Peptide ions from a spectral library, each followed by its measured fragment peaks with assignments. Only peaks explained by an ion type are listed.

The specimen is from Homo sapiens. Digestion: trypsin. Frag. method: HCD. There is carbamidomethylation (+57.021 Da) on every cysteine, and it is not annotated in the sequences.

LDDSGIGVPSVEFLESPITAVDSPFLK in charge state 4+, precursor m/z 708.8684
120.081/50 immonium F | 129.102/12 y1-H2O | 130.086/4 y1-NH3 | 143.118/8 GI-CO internal |
145.097/13 TA-CO internal | 147.113/8 y1 | 157.097/18 GV internal | 167.082/17 PS-H2O internal |
171.113/10 GI internal | 173.092/14 TA internal | 183.149/31 PI-CO internal | 185.092/26 PS internal |
187.108/5 SV internal | 201.124/8 a2 | 211.144/14 PI internal | 215.139/8 IT internal |
217.133/7 PF-CO internal | 229.118/21 b2 | 233.164/16 FL-CO internal | 243.134/12 LE internal |
245.128/14 PF internal | 258.145/8 SGI internal | 260.197/12 y2 | 261.160/10 FL internal |
266.149/22 VPS-H2O internal | 277.119/13 EF internal | 284.159/12 VPS internal | 286.139/4 AVD internal |
294.181/25 PIT-H2O internal | 312.191/19 PIT internal | 330.165/8 LES internal | 332.159/8 SPF internal |
344.146/11 b3 | 358.213/8 PFL internal | 372.191/8 EFL-H2O internal | 373.171/10 DSGI internal |
375.114/7 DDSG internal | 383.227/8 VPSV internal | 390.201/9 EFL internal | 399.224/8 SPIT internal |
407.262/4 y3 | 413.204/44 PSVE internal | 447.188/4 DSPF internal | 460.202/7 a5 |
470.187/10 b5-H2O | 488.198/20 b5 | 504.318/49 y4 | 560.271/30 PSVEF internal |
583.269/4 b6-H2O | 585.337/7 y11-H2O++ | 591.350/58 y5 | 594.339/8 y11++ |
601.282/13 b6 | 630.308/8 a7 | 640.293/16 b7-H2O | 658.305/28 b7 |
673.354/17 PSVEFL internal | 688.365/9 y6-H2O | 706.378/87 y6 | 729.374/14 a8 |
739.362/31 b8-H2O | 757.371/50 b8 | 805.445/82 y7 | 876.485/48 y8 |
923.447/4 b10-H2O | 959.516/10 y9-H2O | 977.529/100 y9 | 1090.614/12 y10 |
1169.565/13 b12 | 1187.666/30 y11 | 1274.696/23 y12 | 1403.735/14 y13 |
1416.729/8 prec++
Confidence: 0.99

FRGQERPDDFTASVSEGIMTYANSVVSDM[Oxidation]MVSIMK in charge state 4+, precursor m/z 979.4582
101.071/13 immonium Q | 102.055/5 immonium E | 104.053/31 immonium M | 120.081/18 immonium F |
129.102/36 y1-H2O | 130.086/13 y1-NH3 | 136.075/80 immonium Y | 147.112/21 y1 |
187.107/5 SV internal | 201.123/11 SI internal | 202.081/13 NS internal | 215.084/6 MT-H2O internal |
233.093/5 MT internal | 235.107/6 YA internal | 278.153/34 y2 | 391.235/16 y3 |
478.268/59 y4 | 493.739/6 b8++ | 551.254/13 b9++ | 577.333/11 y5 |
627.285/14 b17+++ | 664.979/6 b18+++ | 708.371/13 y6 | 710.830/11 b12++ |
742.344/11 b20+++ | 754.343/10 b13++ | 794.861/6 b14-H2O++ | 803.881/34 b14++ |
838.386/11 y7-NH3 | 847.398/18 b15++ | 855.409/11 y7 | 887.411/18 b24+++ |
911.917/24 b16++ | 940.427/100 b17++ | 970.449/20 y8 | 986.470/11 b8 |
988.463/10 b18-NH3++ | 993.471/26 y9-CH4SO | 996.972/98 b18++ | 1057.466/70 y9 |
1062.493/62 b19++ | 1092.538/27 y10-CH4SO | 1104.010/44 b20-H2O++ | 1113.015/35 b20++ |
1156.540/74 y10 | 1186.023/11 b21-NH3++ | 1191.598/6 y11-CH4SO | 1194.546/24 b21++ |
1230.070/31 b22++ | 1255.618/18 y11 | 1256.594/9 y34+++ | 1287.067/11 b23++ |
1321.607/23 b24-H2O++ | 1330.590/10 b24++ | 1342.636/6 y12 | 1380.131/10 b25++ |
1456.655/12 y27-NH3++
Confidence: 0.90
Could also be: FRGQERPDDFTASVSEGIMTYANSVVSDMM[Oxidation]VSIMK (prob. 0.10)